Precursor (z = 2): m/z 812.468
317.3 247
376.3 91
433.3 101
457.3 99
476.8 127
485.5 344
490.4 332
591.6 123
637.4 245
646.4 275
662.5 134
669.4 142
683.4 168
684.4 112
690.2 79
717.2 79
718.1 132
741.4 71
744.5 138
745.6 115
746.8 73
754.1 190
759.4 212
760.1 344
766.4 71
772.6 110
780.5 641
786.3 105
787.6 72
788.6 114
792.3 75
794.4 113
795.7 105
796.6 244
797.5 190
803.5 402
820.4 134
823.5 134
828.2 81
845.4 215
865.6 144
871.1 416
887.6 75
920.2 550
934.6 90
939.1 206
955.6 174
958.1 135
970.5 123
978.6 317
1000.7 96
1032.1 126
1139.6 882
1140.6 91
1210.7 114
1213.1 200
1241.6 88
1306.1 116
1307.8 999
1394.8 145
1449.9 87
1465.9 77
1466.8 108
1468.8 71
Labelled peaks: y6 at 646.4, y7 at 759.4, y9 at 955.6, y11 at 1139.6, y12 at 1210.7, y13 at 1307.8, b1 at 317.3, b3 at 485.5, b5 at 669.4, b6 at 766.4, b7 at 865.6, b8 at 978.6, b13 at 1449.9, y7-H2O at 741.4, a3 at 457.3, precursor-H2O(2+) at 803.5, y11+i at 1140.6
Sequence: [TMT6plex]-SPAPSPVLPSSSLR (prob. 99%)
Mods: a TMT 6/10/11-plex tag on the N-terminus; Monoisotopic mass: 1622.9195 Da; Protein's organism: Homo sapiens

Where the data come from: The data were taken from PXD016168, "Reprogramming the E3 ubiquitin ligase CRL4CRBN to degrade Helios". The sample was sourced from Homo sapiens. Experimental condition: run type: fraction series; strain: Jurkat; material: cells; health: T-cell acute lymphoblastic leukemia cell line; time: 4 hours; tmt channels: vehicle (DMSO) x3, ALV1 1 µM, ALV2 1 µM; fraction: 23. The protease used was trypsin. Instrument: Orbitrap Fusion Lumos, CID. Fragment masses are of low resolution, good to about 0.5 m/z.